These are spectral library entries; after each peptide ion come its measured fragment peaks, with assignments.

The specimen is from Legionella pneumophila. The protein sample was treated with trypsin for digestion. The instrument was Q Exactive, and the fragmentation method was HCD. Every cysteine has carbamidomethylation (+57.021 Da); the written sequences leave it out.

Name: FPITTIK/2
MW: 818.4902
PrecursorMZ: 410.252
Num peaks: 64
101.060 5
109.065 5
110.072 14
113.060 4
115.076 3
120.081 100 immonium F
123.081 6
128.107 8
129.102 17 y1-H2O
130.065 5
130.086 9 y1-NH3
131.070 13
136.076 5
147.113 18 y1
157.134 4
158.060 6
166.086 4
169.086 8
169.134 6
173.129 18
175.087 15
175.119 7
180.102 18
183.113 6
183.149 16
185.129 9
191.118 4
197.128 7
199.180 4
201.123 13
203.082 11
211.144 6
213.779 16
217.133 10 a2
221.092 11
232.141 4
245.129 5 b2
254.150 12
260.197 7 y2
272.160 6
284.197 4
286.176 10
298.176 7
300.098 4
302.364 14
312.191 5 int. PIT
318.109 9
335.135 4
336.718 38 y6++
345.224 7
357.250 4
361.245 5 y3
385.245 6
395.229 8
401.288 6
413.239 7 int. PITT
444.294 6
462.292 24 y4
508.313 4
559.320 25
575.376 27 y5
642.358 13
672.429 30 y6
706.356 11
Confidence: firm, 99%

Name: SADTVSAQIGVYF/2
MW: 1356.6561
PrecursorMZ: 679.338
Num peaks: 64
101.071 7 immonium Q
102.055 7
110.072 21
120.081 69 immonium F
129.066 5
129.102 15
130.087 5
131.082 7 a2
132.102 8
136.076 100 immonium Y
143.118 5
147.113 6
159.076 8 b2
159.092 8
165.055 5
166.086 35 y1
173.129 4
175.119 13
182.081 10
183.113 6
185.129 6
187.108 5
187.144 4
188.071 7
199.181 40
200.140 4
201.123 15
205.097 7
214.430 16
215.139 8
217.082 6
227.175 27
229.118 5
229.155 6
230.114 4
242.150 6
243.134 8
262.119 6
272.124 7
274.103 5 b3
287.135 7 int. SAQ
302.361 14
329.150 38 y2
331.208 9
356.218 13
357.140 9 b4-H2O
375.151 5 b4
375.235 6
444.293 13
456.210 6 b5-H2O
474.220 5 b5
557.378 12
559.215 6
561.336 9
670.462 12
690.380 16
789.447 15
824.498 6
856.526 8
904.475 34
930.453 6 b10
1003.544 23
1114.575 5
1132.586 37
Confidence: firm, 99%

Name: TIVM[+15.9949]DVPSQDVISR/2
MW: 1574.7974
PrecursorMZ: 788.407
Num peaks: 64
100.162 3
110.060 6
126.055 9
129.102 3
136.076 8
138.055 35
152.071 6
159.076 3
166.086 7
168.066 6
173.129 5 int. IS-CO
175.119 5 y1
177.102 4
182.081 3
185.165 3
186.076 4
187.144 22 a2
193.097 4
201.123 5 int. IS
204.087 6
215.139 22 b2
221.092 10
229.118 4
229.155 12
247.111 9 int. VM[+15.9949]
254.150 4
262.151 5 y2
263.070 5 int. M[+15.9949]D
280.129 3
281.113 3
292.129 7
297.108 7
298.140 5
300.108 3
302.364 4
314.207 7 b3
316.150 13
334.160 5
358.161 17
361.151 6
362.138 31 int. VM[+15.9949]D
375.235 4 y3
376.172 16
379.161 5
387.188 5
403.198 5
433.212 9
446.240 3
461.206 8 int. VM[+15.9949]DV
474.235 4
474.304 5 y4
558.259 6 b5-H2O
561.245 6
576.270 8 b5
589.262 3
657.328 4 b6-H2O
715.315 5
804.421 4 y7
901.474 100 y8
1000.542 10 y9
1115.570 18 y10
1198.608 5 y11-CH4SO
1262.605 9 y11
1361.673 4 y12
Confidence: firm, 99%

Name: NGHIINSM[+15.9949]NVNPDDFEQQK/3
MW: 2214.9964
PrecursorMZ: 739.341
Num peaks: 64
110.072 9 immonium H
120.081 6 immonium F
129.102 10 y1-H2O
130.086 5 y1-NH3
147.113 11 y1
159.092 7
169.097 7
186.124 16 int. NV-CO
202.082 6 int. NS
212.681 7
212.695 5
213.087 6 int. PD
214.119 14 int. NV
251.150 5 int. HI
258.145 6 y2-NH3
259.104 10
262.086 7 int. M[+15.9949]N
302.364 9
309.131 28 b3
328.114 9 int. PDD
349.118 9 int. NSM[+15.9949]
358.172 6
359.685 6 b7-H2O++
368.690 4 b7++
385.219 8 y3-H2O
386.204 11 y3-NH3
403.230 9 y3
422.215 30 b4
433.203 12 b8-H2O++
442.208 7 b8++
463.161 5 int. NSM[+15.9949]N
465.754 6
467.231 9
490.715 8 b9-NH3++
499.230 17 b9++
503.728 31 y8++
526.253 6
532.273 10 y4
535.299 38 b5
536.250 4
548.764 13 b10++
590.326 6
604.225 5 int. PDDFE
649.342 20 b6
679.342 15 y5
718.364 10 b7-H2O
731.336 5
732.285 8 int. PDDFEQ
736.375 17 b7
794.369 18 y6
860.343 6
865.400 6 b8-H2O
883.410 20 b8
904.485 7
909.396 16 y7
980.426 5 b9-NH3
988.439 5 y8-H2O
997.453 28 b9
1006.449 100 y8
1096.522 9 b10
1103.466 11 y9-NH3
1120.492 48 y9
1131.462 6
1210.564 5 b11
Confidence: firm, 99%